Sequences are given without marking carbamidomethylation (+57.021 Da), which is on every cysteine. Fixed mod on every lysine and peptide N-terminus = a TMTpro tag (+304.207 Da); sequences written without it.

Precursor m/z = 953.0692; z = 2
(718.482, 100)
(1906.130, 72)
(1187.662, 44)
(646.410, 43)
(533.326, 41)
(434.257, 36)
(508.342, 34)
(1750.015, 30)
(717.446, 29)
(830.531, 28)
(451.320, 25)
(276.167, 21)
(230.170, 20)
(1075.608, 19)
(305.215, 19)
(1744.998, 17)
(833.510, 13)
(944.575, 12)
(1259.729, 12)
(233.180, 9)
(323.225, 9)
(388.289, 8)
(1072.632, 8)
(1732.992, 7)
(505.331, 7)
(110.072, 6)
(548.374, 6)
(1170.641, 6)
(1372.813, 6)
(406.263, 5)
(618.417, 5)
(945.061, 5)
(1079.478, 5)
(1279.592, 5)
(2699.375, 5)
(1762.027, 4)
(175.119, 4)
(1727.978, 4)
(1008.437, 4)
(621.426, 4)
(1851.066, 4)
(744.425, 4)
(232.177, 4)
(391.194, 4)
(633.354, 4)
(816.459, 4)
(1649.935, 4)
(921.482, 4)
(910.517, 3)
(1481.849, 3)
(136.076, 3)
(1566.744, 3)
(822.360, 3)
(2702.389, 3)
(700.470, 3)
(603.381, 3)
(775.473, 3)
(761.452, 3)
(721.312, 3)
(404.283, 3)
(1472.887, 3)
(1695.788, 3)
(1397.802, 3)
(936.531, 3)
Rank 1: EVIAINQDPLGK, 99%
Modified residues: only the fixed ones; Mass error: +0.5 ppm; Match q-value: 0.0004; Protein match: Alpha-galactosidase (GLA, A0A9F5IRM4); Residues: 384-395; Protein's organism: Python bivittatus; Order not shown by the fragments: none
Fragment ions:
- 451.32: y1
- 508.34: y2
- 621.43: y3
- 718.48: y4
- 833.51: y5
- 1075.61: y7
- 1259.73: y9
- 1372.81: y10
- 434.26: b1
- 533.33: b2
- 646.41: b3
- 717.45: b4
- 830.53: b5
- 944.58: b6
- 1072.63: b7
- 1187.66: b8
- 1397.80: b10
- 700.47: y4-H2O
- 1170.64: b8-NH3
- 406.26: a1
- 505.33: a2
- 618.42: a3
- 305.22: whole tag

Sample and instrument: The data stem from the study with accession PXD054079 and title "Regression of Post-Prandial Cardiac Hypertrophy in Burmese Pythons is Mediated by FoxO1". Material from Python bivittatus was analysed. Conditions of this sample: material: heart ventricle tissue; mixed: pooled feeding timepoints (TMT multiplex). Digestion enzyme: trypsin. Spectra were acquired on Q Exactive HF-X. Fragment m/z values are singly charged equivalents where a charge could be assigned, and as recorded otherwise.